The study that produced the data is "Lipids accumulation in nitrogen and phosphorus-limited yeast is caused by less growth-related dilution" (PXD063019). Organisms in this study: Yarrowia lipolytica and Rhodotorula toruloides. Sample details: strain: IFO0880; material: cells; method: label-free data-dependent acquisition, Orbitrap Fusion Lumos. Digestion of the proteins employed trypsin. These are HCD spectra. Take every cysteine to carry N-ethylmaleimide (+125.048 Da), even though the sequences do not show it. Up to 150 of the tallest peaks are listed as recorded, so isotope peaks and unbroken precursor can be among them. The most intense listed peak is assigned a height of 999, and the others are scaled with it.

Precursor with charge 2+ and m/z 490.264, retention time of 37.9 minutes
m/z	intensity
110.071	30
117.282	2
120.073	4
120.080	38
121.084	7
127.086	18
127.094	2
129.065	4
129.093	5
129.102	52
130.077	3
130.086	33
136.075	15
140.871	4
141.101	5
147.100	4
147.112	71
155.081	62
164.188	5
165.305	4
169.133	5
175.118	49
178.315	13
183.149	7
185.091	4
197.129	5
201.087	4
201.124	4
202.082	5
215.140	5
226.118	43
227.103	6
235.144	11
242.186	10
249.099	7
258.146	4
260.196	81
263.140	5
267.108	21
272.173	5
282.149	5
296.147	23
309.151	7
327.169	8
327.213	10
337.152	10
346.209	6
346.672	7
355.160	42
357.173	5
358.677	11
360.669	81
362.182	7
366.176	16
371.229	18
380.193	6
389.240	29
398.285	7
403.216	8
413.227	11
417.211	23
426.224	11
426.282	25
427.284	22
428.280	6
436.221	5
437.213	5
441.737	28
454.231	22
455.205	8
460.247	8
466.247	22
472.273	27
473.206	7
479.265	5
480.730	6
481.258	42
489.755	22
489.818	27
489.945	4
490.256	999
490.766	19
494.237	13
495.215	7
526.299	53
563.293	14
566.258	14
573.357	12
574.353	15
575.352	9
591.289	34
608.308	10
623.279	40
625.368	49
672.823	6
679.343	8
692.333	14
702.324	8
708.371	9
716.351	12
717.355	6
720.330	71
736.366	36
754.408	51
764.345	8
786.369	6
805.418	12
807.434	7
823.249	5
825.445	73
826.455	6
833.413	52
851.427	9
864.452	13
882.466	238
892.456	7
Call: PGAEVHELK - 99%
Modifications: none; Formula: C43H70N12O14; Monoisotopic mass: 978.5134 Da; Share of listed intensity explained: 46%; Cleavages seen: 8 of 8; Neutral mass: 978.513 Da; Order not fixed by the main ion series: none
Interpreted peaks:
110.071 Imm-H
127.086 a2
129.065 int GA
129.102 y1-H2O
130.086 y1-NH3
147.112 y1
155.081 b2
201.087 int AE
226.118 b3
242.186 y2-H2O
249.099 int HE-H2O
260.196 y2
267.108 int HE
296.147 b6^2
337.152 b4-H2O
355.160 b4
360.669 b7^2
362.182 int HEL-H2O
366.176 int EVH
371.229 y3-H2O
380.193 int HEL
389.240 y3
413.227 y7^2
417.211 b8^2
436.221 b5-H2O
437.213 int AEVH
441.737 y8^2
454.231 b5
481.258 p-H2O^2
495.215 int EVHE
526.299 y4
563.293 a6
591.289 b6
625.368 y5
692.333 a7
702.324 b7-H2O
720.330 b7
754.408 y6
805.418 a8
807.434 y7-H2O
825.445 y7
826.455 y7 iso1
833.413 b8
864.452 y8-H2O
882.466 y8